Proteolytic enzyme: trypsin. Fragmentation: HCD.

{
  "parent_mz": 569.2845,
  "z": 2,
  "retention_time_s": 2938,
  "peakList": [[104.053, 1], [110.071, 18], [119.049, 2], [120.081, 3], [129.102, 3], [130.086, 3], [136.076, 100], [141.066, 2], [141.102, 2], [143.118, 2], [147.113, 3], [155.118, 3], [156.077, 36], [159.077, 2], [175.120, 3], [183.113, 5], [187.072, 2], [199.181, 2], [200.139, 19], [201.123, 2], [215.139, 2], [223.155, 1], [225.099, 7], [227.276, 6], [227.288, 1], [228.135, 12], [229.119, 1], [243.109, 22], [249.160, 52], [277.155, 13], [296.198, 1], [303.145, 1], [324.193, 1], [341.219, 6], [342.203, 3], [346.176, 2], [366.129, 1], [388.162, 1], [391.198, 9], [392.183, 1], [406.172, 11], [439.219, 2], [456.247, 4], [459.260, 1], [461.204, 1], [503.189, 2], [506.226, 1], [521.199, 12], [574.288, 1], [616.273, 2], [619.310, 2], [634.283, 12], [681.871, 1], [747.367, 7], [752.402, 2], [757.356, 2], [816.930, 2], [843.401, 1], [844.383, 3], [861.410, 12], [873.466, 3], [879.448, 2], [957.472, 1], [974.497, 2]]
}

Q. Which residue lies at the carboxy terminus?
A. Histidine [H].

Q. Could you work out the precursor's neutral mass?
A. That works out to 1136.554 Da: (m/z − 1.00728) × 2.

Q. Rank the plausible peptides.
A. YLNLLDYSH, probability 0.99

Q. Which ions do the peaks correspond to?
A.
136.08  imm(Y)
249.16  a2
156.08  y1
243.11  y2
200.14  int(LN-CO)
110.07  imm(H)
277.16  b2
634.28  y5
861.41  y7
228.14  int(LN)
521.20  y4
406.17  y3
391.20  b3
747.37  y6
225.10  y2-H2O
341.22  int(LNL)
456.25  int(NLLD)
844.38  y7-NH3
342.20  int(LLD)
503.19  y4-H2O
974.50  y8
616.27  y5-H2O
201.12  int(LD-CO)
366.13  int(DYS)
392.18  int(LDY)
957.47  y8-NH3
388.16  y3-H2O
843.40  y7-H2O
229.12  int(LD)

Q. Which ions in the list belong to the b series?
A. b2 and b3.

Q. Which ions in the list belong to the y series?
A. y1, y2, y3, y4, y5, y6, y7 and y8.

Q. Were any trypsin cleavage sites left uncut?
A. The peptide contains none.

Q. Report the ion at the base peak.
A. m/z 136.076 is identified as imm(Y), representing the immonium ion of tyrosine.